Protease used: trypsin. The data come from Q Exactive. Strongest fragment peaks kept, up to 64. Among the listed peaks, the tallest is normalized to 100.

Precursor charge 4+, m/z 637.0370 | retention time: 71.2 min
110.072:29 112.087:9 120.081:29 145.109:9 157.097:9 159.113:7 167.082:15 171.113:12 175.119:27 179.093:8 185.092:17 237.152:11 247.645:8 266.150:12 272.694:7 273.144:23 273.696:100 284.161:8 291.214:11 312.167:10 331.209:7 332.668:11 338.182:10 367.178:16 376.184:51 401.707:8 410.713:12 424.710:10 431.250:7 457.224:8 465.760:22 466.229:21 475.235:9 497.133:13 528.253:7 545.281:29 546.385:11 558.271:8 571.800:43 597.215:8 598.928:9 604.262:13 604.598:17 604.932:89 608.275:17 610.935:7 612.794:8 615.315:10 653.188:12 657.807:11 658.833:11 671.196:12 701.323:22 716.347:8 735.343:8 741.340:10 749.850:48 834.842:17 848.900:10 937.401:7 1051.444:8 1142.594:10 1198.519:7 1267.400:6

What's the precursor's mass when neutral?
With 1.00728 as the proton mass, (m/z − 1.00728) × 4 = 2544.119 Da.

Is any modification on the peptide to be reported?
Yes. On the peptide: an iTRAQ 4-plex tag on the N-terminus and phosphorylation on S5.

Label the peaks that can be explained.
b5-H3PO4^2: 376.184
y12^2: 749.850
b3: 545.281
imm F: 120.081
imm H: 110.072
y1: 175.119
b3^2: 273.144
y11^2: 701.323
y9^2: 608.275
internal PSV-H2O: 266.150
b4-H2O^2: 332.668
y10^2: 657.807
y2: 338.182
y4^2: 312.167
b6-H3PO4^2: 424.710
y14^2: 848.900
y12-NH3^2: 741.340
b7-H3PO4^2: 475.235
intact tag: 145.109
imm R-NH3: 112.087
y5-NH3: 735.343
y8-NH3: 1051.444
internal PSV: 284.161
y3^2: 247.645
b3-NH3: 528.253
y9-NH3: 1198.519
y7-NH3: 937.401

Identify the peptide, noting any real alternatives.
[iTRAQ4plex]-ERDHS[Phospho]PTPSVFNSDEERYR (0.98)

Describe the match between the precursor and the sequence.
theoretical_mz=637.0361; error=+1.4 ppm.

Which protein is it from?
Pre-mRNA 3'-end-processing factor FIP1 (Fip1l1, Q9D824), residues 475 to 493.

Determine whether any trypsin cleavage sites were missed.
Missed cleavage count: 2; located after R2 and R17.

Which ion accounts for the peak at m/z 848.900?
The annotation at m/z 848.900 is y14^2, which stands for the last 14 residues (PTPSVFNSDEERYR), charge 2+.